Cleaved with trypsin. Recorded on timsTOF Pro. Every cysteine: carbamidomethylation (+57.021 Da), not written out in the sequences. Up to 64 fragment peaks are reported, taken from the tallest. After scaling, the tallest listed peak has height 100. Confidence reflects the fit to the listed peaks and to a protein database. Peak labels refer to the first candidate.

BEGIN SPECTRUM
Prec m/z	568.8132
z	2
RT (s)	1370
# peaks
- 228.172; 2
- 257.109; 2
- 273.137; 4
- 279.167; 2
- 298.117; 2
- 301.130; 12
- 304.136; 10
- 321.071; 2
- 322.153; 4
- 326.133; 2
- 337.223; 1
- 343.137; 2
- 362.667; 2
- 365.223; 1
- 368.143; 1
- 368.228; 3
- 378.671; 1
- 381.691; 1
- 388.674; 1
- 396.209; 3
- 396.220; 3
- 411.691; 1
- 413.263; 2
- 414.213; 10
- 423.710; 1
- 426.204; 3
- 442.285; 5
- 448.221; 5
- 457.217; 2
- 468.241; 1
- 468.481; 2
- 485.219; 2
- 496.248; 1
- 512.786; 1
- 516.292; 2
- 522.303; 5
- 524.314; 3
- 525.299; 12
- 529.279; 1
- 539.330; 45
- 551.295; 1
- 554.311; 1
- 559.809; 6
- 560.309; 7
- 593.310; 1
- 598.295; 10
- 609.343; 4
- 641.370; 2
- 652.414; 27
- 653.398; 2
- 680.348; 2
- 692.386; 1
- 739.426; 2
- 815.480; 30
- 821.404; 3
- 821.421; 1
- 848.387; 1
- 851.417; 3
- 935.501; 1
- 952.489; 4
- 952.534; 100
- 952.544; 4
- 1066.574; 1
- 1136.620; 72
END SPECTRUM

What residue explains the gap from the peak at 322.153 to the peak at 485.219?
The gap amounts to 163.066; the matching residue is tyrosine (Y) at residue mass 163.063.

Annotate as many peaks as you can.
273.14 (HY-CO internal), 301.13 (HY internal), 304.14 (b3-H2O), 322.15 (b3), 368.23 (y3-NH3), 414.21 (HYL internal), 442.29 (y4), 457.22 (a4), 485.22 (b4), 522.30 (y5-NH3), 525.30 (y9 2+), 539.33 (y5), 559.81 (parent-H2O 2+), 560.31 (parent-NH3 2+), 598.30 (b5), 652.41 (y6), 815.48 (y7), 935.50 (y8-NH3), 952.53 (y8), 1136.62 (parent)

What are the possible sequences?
SPHYLPGPIR (0.99)

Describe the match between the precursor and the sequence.
Since the calculated m/z is 568.8142, the error works out to -1.7 ppm.

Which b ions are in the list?
b3, b4 and b5.